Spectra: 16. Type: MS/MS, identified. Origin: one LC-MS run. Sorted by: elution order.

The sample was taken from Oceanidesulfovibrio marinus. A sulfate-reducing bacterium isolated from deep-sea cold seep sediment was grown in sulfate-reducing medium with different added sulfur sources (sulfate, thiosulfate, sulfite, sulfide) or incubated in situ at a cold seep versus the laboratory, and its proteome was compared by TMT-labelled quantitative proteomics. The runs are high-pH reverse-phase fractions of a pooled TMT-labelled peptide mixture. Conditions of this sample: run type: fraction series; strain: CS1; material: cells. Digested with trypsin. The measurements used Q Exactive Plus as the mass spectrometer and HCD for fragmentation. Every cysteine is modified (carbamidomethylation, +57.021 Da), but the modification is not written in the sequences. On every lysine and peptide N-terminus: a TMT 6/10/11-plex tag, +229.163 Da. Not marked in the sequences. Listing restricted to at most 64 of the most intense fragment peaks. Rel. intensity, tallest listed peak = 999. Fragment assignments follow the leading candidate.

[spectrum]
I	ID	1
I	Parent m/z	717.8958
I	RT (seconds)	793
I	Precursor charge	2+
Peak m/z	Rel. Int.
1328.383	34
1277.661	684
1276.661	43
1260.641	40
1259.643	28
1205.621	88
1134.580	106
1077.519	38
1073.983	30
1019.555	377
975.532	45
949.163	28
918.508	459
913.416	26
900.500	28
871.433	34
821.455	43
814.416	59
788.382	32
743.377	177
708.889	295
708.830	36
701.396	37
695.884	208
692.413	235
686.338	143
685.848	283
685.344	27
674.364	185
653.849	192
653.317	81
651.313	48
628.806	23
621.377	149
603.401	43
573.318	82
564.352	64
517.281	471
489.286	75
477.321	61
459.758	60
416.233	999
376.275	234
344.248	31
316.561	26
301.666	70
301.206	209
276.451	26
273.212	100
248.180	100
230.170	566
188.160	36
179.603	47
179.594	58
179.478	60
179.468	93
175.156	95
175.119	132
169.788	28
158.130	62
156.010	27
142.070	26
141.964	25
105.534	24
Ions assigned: 376.275 = y1; 477.321 = y2; 564.352 = y3; 621.377 = y4; 692.413 = y5; 821.455 = y6; 918.508 = y7; 459.758 = y7^2; 1019.555 = y8; 1134.580 = y9; 301.206 = b1; 416.233 = b2; 517.281 = b3; 743.377 = b5; 814.416 = b6; 871.433 = b7; 900.500 = y7-H2O; 273.212 = a1; 489.286 = a3; 708.889 = prec-H2O^2; 230.170 = intact tag
Top candidate: ADTPEAGSTK
Confidence: 0.99
Molecular formula: C55[13C]8H105N13[15N]2O22
Theoretical neutral mass: 1433.7768 Da
Backbone bonds with an ion: 9 of 9
Order not fixed by the main ion series: none

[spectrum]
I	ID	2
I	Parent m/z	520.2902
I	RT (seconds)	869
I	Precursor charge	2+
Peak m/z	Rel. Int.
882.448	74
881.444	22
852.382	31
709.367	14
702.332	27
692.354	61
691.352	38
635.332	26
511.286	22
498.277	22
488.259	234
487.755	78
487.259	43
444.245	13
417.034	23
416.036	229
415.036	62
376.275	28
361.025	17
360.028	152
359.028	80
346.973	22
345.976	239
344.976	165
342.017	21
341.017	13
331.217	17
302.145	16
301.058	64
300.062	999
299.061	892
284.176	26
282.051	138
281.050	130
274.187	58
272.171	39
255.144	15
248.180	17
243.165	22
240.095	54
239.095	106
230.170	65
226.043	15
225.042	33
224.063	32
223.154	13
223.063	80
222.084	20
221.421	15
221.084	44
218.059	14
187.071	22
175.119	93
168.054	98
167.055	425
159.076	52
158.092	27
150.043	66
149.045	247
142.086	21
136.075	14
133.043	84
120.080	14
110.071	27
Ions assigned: 175.119 = y1; 709.367 = y7; 331.217 = b1; 158.092 = y1-NH3; 302.145 = y3-NH3; 691.352 = y7-H2O; 511.286 = prec-H2O^2; 120.080 = Imm-F; 230.170 = intact tag
Top candidate: TFATAGSR
Confidence: 0.90
Molecular formula: C42[13C]4H75N12[15N]O14
Theoretical neutral mass: 1038.5661 Da
Backbone bonds with an ion: 2 of 7
Order not fixed by the main ion series: F2-S7

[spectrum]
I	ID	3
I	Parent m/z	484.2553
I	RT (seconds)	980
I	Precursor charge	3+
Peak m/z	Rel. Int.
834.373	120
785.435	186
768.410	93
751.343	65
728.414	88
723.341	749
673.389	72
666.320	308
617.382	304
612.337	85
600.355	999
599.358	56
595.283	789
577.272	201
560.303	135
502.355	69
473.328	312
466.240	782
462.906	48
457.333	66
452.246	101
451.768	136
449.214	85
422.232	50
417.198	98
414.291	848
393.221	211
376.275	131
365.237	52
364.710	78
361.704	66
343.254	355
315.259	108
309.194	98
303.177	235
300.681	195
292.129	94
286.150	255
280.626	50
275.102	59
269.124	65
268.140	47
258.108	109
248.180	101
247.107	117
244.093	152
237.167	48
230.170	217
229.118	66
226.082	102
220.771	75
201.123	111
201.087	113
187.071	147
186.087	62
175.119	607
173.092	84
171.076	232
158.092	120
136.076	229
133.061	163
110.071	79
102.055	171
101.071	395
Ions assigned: 175.119 = y1; 303.177 = y2; 466.240 = y3; 595.283 = y4; 666.320 = y5; 723.341 = y6; 343.254 = b1; 414.291 = b2; 600.355 = b4; 728.414 = b5; 785.435 = b6; 158.092 = y1-NH3; 286.150 = y2-NH3; 449.214 = y3-NH3; 577.272 = y4-H2O; 834.373 = y7-NH3; 417.198 = y7-H2O^2; 768.410 = b6-NH3; 315.259 = a1; 457.333 = a3; 173.092 = AE-CO internal; 186.087 = QG internal; 187.071 = AD internal; 201.087 = AE internal; 244.093 = DQ internal; 258.108 = AAD internal; 292.129 = YQ internal; 101.071 = Imm-Q; 102.055 = Imm-E; 136.076 = Imm-Y; 230.170 = intact tag
Top candidate: IAADQGAEYQR
Confidence: 0.99
Molecular formula: C59[13C]4H100N17[15N]O21
Theoretical neutral mass: 1449.7415 Da
Backbone bonds with an ion: 9 of 10
Order not fixed by the main ion series: A3-D4

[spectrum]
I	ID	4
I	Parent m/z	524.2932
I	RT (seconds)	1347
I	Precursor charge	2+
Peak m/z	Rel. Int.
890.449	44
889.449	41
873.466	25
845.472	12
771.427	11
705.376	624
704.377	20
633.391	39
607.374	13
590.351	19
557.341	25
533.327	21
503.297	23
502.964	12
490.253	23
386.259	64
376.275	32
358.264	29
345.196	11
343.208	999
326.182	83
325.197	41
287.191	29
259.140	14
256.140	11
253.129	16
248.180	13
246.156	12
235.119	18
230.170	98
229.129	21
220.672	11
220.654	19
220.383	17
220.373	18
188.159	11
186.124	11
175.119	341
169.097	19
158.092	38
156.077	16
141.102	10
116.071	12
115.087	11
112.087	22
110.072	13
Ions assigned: 175.119 = y1; 246.156 = y2; 343.208 = y3; 287.191 = b1; 386.259 = b2; 533.327 = b3; 590.351 = b4; 705.376 = b5; 873.466 = b7; 158.092 = y1-NH3; 229.129 = y2-NH3; 325.197 = y3-H2O; 326.182 = y3-NH3; 358.264 = a2; 845.472 = a7; 141.102 = PA-CO internal; 169.097 = PA internal; 112.087 = Imm-R-NH3; 230.170 = intact tag
Top candidate: GVFGDPAR
Confidence: 0.99
Molecular formula: C44[13C]4H75N12[15N]O13
Theoretical neutral mass: 1046.5712 Da
Backbone bonds with an ion: 7 of 7
Order not fixed by the main ion series: none

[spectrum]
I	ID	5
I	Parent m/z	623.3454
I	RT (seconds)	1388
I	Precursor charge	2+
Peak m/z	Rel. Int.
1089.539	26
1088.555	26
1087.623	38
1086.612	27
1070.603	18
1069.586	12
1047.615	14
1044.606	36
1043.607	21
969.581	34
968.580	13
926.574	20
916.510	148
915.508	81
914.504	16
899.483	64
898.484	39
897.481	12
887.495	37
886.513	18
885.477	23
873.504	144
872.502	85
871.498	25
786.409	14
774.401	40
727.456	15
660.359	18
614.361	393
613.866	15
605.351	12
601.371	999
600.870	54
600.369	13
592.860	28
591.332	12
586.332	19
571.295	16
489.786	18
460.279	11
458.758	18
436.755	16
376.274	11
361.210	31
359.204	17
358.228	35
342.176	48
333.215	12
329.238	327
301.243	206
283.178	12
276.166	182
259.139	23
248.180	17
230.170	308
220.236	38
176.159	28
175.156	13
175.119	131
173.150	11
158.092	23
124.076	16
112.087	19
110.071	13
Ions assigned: 175.119 = y1; 359.204 = y3; 586.332 = y5; 786.409 = y7; 885.477 = y8; 361.210 = b1; 460.279 = b2; 660.359 = b4; 774.401 = b5; 158.092 = y1-NH3; 342.176 = y3-NH3; 333.215 = a1; 112.087 = Imm-R-NH3; 230.170 = intact tag
Top candidate: MVAENIPSR
Confidence: 0.90
Molecular formula: C50[13C]4H93N14[15N]O16S
Theoretical neutral mass: 1244.6750 Da
Backbone bonds with an ion: 6 of 8
Order not fixed by the main ion series: A3-E4, P7-S8

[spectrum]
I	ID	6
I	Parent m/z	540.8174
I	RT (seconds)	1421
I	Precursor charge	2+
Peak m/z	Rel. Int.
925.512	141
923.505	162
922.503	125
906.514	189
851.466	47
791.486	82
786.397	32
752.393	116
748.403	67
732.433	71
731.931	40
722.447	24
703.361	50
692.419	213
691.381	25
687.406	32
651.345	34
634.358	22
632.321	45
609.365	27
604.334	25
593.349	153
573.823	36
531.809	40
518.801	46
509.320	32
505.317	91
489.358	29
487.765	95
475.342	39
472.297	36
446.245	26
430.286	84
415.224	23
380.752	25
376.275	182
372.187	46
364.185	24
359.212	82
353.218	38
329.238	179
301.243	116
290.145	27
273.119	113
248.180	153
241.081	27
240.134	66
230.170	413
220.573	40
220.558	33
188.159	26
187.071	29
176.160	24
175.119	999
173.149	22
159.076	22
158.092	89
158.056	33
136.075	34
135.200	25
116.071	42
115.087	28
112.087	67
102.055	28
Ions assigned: 175.119 = y1; 290.145 = y2; 651.345 = y5; 752.393 = y6; 329.238 = b1; 430.286 = b2; 593.349 = b3; 692.419 = b4; 791.486 = b5; 906.514 = b6; 158.092 = y1-NH3; 273.119 = y2-NH3; 372.187 = y3-NH3; 301.243 = a1; 531.809 = prec-H2O^2; 364.185 = TYV internal; 112.087 = Imm-R-NH3; 136.075 = Imm-Y; 230.170 = intact tag
Top candidate: VTYVVDR
Confidence: 0.99
Molecular formula: C46[13C]4H82N11[15N]O14
Theoretical neutral mass: 1079.6178 Da
Backbone bonds with an ion: 6 of 6
Order not fixed by the main ion series: none

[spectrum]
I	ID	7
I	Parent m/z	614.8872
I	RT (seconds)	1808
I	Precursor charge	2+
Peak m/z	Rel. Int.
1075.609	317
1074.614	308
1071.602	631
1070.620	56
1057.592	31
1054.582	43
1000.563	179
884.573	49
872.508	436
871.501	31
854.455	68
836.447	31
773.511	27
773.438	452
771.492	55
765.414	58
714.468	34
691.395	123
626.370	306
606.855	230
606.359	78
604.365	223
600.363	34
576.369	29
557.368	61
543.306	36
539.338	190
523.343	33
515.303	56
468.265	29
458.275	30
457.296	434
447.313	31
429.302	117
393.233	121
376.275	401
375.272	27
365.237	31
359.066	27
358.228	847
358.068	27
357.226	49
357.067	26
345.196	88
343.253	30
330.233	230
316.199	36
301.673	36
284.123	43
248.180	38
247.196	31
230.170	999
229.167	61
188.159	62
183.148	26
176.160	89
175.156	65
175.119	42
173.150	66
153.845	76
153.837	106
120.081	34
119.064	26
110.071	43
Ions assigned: 376.275 = y1; 714.468 = y4; 771.492 = y5; 884.573 = y6; 345.196 = b1; 458.275 = b2; 515.303 = b3; 230.170 = intact tag
Top candidate: DLGPQLK
Confidence: 0.90
Molecular formula: C50[13C]8H99N11[15N]2O15
Theoretical neutral mass: 1227.7593 Da
Backbone bonds with an ion: 4 of 6
Order not fixed by the main ion series: P4-L6

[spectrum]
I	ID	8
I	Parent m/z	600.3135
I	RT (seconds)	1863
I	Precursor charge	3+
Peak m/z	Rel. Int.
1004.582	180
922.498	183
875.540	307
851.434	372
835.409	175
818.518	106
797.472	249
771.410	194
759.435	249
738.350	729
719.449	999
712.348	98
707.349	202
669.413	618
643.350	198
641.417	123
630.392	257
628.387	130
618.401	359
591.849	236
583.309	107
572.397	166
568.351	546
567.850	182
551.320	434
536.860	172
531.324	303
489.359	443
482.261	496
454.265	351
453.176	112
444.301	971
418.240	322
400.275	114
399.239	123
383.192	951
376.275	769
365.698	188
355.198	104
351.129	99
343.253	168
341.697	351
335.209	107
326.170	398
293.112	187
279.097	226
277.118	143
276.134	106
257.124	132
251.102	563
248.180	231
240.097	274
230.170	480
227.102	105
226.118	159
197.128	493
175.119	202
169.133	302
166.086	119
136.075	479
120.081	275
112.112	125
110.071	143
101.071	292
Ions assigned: 175.119 = y1; 707.349 = y6; 835.409 = y7; 738.350 = b4; 851.434 = b5; 399.239 = y3-NH3; 643.350 = y6-CH4SO; 771.410 = y7-CH4SO; 101.071 = Imm-Q; 136.075 = Imm-Y; 230.170 = intact tag
Top candidate: YTEDIIQGM[+15.9949]SQIR
Confidence: 0.90
Molecular formula: C74[13C]4H128N19[15N]O26S
Theoretical neutral mass: 1797.9134 Da
Backbone bonds with an ion: 5 of 12
Order not fixed by the main ion series: Y1-D4, G8-I12

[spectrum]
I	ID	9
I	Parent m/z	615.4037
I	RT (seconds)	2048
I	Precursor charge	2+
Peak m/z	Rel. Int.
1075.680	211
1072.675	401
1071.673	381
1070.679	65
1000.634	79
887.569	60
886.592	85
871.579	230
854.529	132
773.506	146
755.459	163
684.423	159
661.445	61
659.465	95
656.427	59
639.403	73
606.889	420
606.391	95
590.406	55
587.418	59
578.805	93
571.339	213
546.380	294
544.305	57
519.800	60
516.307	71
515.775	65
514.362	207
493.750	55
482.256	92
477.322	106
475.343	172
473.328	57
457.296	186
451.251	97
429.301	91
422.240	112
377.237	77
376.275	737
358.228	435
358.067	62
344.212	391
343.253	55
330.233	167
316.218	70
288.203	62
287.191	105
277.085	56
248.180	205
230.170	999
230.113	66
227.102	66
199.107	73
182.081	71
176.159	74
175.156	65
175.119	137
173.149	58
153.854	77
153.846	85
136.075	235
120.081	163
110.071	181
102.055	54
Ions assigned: 376.275 = y1; 475.343 = y2; 546.380 = y3; 659.465 = y4; 330.233 = y4^2; 773.506 = y5; 886.592 = y6; 344.212 = b1; 457.296 = b2; 571.339 = b3; 684.423 = b4; 755.459 = b5; 854.529 = b6; 316.218 = a1; 429.301 = a2; 656.427 = a4; 606.391 = prec-H2O^2; 606.889 = prec-NH3^2; 230.170 = intact tag
Top candidate: NLNIAVK
Confidence: 0.99
Molecular formula: C50[13C]8H102N12[15N]2O14
Theoretical neutral mass: 1228.7909 Da
Backbone bonds with an ion: 6 of 6
Order not fixed by the main ion series: none

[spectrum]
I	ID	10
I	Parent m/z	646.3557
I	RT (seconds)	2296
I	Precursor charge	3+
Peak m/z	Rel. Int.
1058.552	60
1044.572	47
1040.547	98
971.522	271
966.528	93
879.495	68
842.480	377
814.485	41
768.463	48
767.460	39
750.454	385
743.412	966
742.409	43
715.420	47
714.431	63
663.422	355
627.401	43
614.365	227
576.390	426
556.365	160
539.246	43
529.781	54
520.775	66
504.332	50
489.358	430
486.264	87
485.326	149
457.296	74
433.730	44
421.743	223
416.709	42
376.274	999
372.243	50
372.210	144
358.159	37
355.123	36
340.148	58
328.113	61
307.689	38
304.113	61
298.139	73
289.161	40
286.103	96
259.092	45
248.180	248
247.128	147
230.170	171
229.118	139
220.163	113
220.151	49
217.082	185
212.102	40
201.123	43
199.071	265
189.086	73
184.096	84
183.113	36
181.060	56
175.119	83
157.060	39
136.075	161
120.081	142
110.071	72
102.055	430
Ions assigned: 376.274 = y1; 489.358 = y2; 576.390 = y3; 663.422 = y4; 750.454 = y5; 879.495 = y6; 966.528 = y7; 372.243 = b2; 485.326 = b3; 614.365 = b4; 743.412 = b5; 842.480 = b6; 971.522 = b7; 1058.552 = b8; 1040.547 = b8-H2O; 715.420 = a5; 814.485 = a6; 183.113 = SL-H2O internal; 189.086 = ES-CO internal; 199.071 = ES-H2O internal; 201.123 = SL internal; 217.082 = ES internal; 229.118 = EV internal; 259.092 = EE internal; 286.103 = SES-H2O internal; 304.113 = SES internal; 340.148 = EEV-H2O internal; 358.159 = EEV internal; 102.055 = Imm-E; 230.170 = intact tag
Top candidate: AALEEVESESSSLK
Confidence: 0.99
Molecular formula: C77[13C]8H143N17[15N]2O31
Theoretical neutral mass: 1936.0406 Da
Backbone bonds with an ion: 12 of 13
Order not fixed by the main ion series: A1-A2

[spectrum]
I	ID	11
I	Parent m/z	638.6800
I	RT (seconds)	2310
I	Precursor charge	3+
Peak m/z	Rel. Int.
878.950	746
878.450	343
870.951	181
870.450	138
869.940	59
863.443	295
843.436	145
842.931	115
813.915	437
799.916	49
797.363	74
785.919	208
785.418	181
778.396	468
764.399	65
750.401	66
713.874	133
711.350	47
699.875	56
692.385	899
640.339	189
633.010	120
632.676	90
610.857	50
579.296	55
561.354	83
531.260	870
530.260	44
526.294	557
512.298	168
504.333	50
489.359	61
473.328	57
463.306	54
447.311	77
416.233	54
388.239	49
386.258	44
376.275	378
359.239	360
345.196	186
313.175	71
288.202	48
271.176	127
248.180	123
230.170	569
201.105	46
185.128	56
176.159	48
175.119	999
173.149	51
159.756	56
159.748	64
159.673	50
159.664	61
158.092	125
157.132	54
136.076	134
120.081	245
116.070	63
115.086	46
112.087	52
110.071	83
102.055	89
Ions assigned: 175.119 = y1; 288.202 = y2; 359.239 = y3; 863.443 = y7; 610.857 = y8^2; 692.385 = y9^2; 785.418 = y11^2; 345.196 = b1; 416.233 = b2; 531.260 = b3; 526.294 = b5^2; 640.339 = b7^2; 713.874 = b8^2; 778.396 = b9^2; 813.915 = b10^2; 870.450 = b11^2; 158.092 = y1-NH3; 271.176 = y2-NH3; 388.239 = a2; 632.676 = prec-H2O^3; 157.132 = AL-CO internal; 185.128 = AL internal; 102.055 = Imm-E; 112.087 = Imm-R-NH3; 120.081 = Imm-F; 136.076 = Imm-Y; 230.170 = intact tag; 633.010 = prec-H2O^3+i; 785.919 = y11^2+i; 870.951 = b11^2+i
Top candidate: DADYKPMFEALR
Confidence: 0.99
Molecular formula: C81[13C]8H138N18[15N]2O24S
Theoretical neutral mass: 1913.0123 Da
Backbone bonds with an ion: 10 of 11
Order not fixed by the main ion series: P6-M7

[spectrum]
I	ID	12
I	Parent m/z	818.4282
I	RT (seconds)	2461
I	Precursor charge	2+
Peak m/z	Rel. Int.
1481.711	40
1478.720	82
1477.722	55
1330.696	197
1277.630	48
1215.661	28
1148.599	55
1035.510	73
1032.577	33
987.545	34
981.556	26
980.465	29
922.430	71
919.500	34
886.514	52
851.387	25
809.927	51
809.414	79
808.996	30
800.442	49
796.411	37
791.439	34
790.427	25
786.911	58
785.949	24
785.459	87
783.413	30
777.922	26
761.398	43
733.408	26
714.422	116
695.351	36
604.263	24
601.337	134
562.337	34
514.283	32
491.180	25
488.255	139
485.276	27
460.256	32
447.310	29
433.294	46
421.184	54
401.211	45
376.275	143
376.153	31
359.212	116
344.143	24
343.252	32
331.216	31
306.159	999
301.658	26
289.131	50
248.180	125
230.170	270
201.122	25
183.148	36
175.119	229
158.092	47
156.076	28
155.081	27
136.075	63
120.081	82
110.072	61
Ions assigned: 175.119 = y1; 306.159 = y2; 421.184 = y3; 851.387 = y7; 922.430 = y8; 1035.510 = y9; 1148.599 = y10; 1277.630 = y11; 359.212 = b1; 488.255 = b2; 601.337 = b3; 714.422 = b4; 785.459 = b5; 886.514 = b6; 987.545 = b7; 1215.661 = b9; 1330.696 = b10; 158.092 = y1-NH3; 289.131 = y2-NH3; 331.216 = a1; 460.256 = a2; 809.414 = prec-H2O^2; 201.122 = TV internal; 344.143 = VED internal; 230.170 = intact tag
Top candidate: EEILATTVEDMR
Confidence: 0.99
Molecular formula: C66[13C]4H119N16[15N]O25S
Theoretical neutral mass: 1634.8388 Da
Backbone bonds with an ion: 10 of 11
Order not fixed by the main ion series: V8-E9

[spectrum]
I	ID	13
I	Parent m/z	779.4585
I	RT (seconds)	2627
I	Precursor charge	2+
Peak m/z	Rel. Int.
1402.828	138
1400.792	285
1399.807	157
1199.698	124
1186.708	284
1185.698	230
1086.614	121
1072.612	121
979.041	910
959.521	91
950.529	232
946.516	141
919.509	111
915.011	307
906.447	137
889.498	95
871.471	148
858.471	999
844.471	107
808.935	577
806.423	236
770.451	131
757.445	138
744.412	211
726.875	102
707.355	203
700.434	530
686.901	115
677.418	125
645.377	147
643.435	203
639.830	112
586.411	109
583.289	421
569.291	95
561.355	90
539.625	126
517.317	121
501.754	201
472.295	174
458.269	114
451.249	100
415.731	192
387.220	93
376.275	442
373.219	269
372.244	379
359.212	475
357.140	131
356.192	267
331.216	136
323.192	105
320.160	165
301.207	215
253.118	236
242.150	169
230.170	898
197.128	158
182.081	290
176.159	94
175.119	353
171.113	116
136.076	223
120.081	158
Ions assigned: 175.119 = y1; 373.219 = y3; 700.434 = y6; 1086.614 = y10; 1199.698 = y11; 359.212 = b1; 472.295 = b2; 858.471 = b6; 959.521 = b7; 1072.612 = b8; 1185.698 = b9; 356.192 = y3-NH3; 331.216 = a1; 770.451 = prec-H2O^2; 230.170 = intact tag; 1186.708 = b9+i
Top candidate: ELGLTDTIIPTR
Confidence: 0.99
Molecular formula: C66[13C]4H121N16[15N]O22
Theoretical neutral mass: 1556.8977 Da
Backbone bonds with an ion: 7 of 11
Order not fixed by the main ion series: G3-D6, P10-T11

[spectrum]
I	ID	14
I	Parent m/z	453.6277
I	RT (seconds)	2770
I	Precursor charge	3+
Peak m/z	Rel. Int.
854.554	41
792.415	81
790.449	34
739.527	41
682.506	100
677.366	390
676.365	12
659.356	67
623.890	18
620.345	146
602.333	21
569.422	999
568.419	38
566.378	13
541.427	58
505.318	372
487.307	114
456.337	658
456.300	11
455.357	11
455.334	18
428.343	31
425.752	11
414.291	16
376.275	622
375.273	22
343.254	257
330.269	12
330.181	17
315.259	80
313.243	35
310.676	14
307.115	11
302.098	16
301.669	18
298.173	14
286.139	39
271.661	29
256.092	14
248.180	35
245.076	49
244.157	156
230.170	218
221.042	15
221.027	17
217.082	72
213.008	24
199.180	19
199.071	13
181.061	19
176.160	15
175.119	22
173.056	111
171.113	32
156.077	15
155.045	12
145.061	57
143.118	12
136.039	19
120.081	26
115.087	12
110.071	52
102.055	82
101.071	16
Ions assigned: 376.275 = y1; 505.318 = y2; 620.345 = y3; 310.676 = y3^2; 677.366 = y4; 790.449 = y5; 343.254 = b1; 456.337 = b2; 569.422 = b3; 682.506 = b4; 739.527 = b5; 854.554 = b6; 487.307 = y2-H2O; 244.157 = y2-H2O^2; 602.333 = y3-H2O; 301.669 = y3-H2O^2; 659.356 = y4-H2O; 330.181 = y4-H2O^2; 315.259 = a1; 428.343 = a2; 541.427 = a3; 143.118 = LG-CO internal; 145.061 = GD-CO internal; 171.113 = LG internal; 173.056 = GD internal; 217.082 = DE-CO internal; 245.076 = DE internal; 286.139 = LGD internal; 302.098 = GDE internal; 102.055 = Imm-E; 230.170 = intact tag
Top candidate: IILLGDEK
Confidence: 0.99
Molecular formula: C57[13C]8H113N11[15N]2O17
Theoretical neutral mass: 1357.8586 Da
Backbone bonds with an ion: 7 of 7
Order not fixed by the main ion series: none

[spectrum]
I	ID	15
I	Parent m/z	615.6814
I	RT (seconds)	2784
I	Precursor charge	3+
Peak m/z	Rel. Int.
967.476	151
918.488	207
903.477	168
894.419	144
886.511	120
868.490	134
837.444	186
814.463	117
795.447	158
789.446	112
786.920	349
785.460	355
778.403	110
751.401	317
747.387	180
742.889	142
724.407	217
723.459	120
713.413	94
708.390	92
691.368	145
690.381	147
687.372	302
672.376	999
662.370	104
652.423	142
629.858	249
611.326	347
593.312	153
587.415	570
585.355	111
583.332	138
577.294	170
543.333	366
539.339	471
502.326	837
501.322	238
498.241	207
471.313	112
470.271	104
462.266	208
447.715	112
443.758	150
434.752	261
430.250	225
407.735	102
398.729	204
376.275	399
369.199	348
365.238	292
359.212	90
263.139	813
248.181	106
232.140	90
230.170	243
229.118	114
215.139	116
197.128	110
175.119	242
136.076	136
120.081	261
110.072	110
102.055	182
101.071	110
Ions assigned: 175.119 = y1; 462.266 = y4; 577.294 = y5; 690.381 = y6; 789.446 = y7; 918.488 = y8; 471.313 = b2; 585.355 = b3; 713.413 = b4; 814.463 = b5; 101.071 = Imm-Q; 102.055 = Imm-E; 230.170 = intact tag
Top candidate: QINQTIEVIDSISR
Confidence: 0.99
Molecular formula: C76[13C]4H138N21[15N]O27
Theoretical neutral mass: 1844.0206 Da
Backbone bonds with an ion: 10 of 13
Order not fixed by the main ion series: Q1-I2, S11-S13

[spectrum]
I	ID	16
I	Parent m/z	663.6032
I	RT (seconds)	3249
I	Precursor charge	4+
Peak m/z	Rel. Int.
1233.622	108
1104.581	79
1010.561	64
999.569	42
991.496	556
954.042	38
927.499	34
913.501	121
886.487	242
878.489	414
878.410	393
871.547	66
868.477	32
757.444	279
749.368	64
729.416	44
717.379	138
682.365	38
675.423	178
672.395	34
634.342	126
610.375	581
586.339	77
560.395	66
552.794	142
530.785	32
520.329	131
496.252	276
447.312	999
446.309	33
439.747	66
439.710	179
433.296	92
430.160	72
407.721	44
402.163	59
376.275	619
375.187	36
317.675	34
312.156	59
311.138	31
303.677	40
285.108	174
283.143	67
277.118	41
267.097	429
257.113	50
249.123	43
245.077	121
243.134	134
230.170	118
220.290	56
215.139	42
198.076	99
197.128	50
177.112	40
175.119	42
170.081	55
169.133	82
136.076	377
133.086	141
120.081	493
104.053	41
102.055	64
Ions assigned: 376.275 = y1; 447.312 = y2; 560.395 = y3; 675.423 = y4; 871.547 = y6; 586.339 = b3; 717.379 = b4; 913.501 = b6; 312.156 = PVD internal; 102.055 = Imm-E; 104.053 = Imm-M; 120.081 = Imm-F; 230.170 = intact tag
Top candidate: QLDMPVFASSTEMNPVDIAK
Confidence: 0.90
Molecular formula: C111[13C]8H193N25[15N]2O36S2
Theoretical neutral mass: 2650.3752 Da
Backbone bonds with an ion: 8 of 19
Order not fixed by the main ion series: Q1-D3, P5-V6, F7-N14, P15-V16
Probable second peptide in the scan: TM[+15.9949]GVDELIEFYAK, 3+, precursor 664.03. Ions: 610.375 = y3; 634.342 = b4; 749.368 = b5; 757.444 = y4; 878.410 = b6; 886.487 = y5; 991.496 = b7; 999.569 = y6; 1104.581 = b8; 1233.622 = b9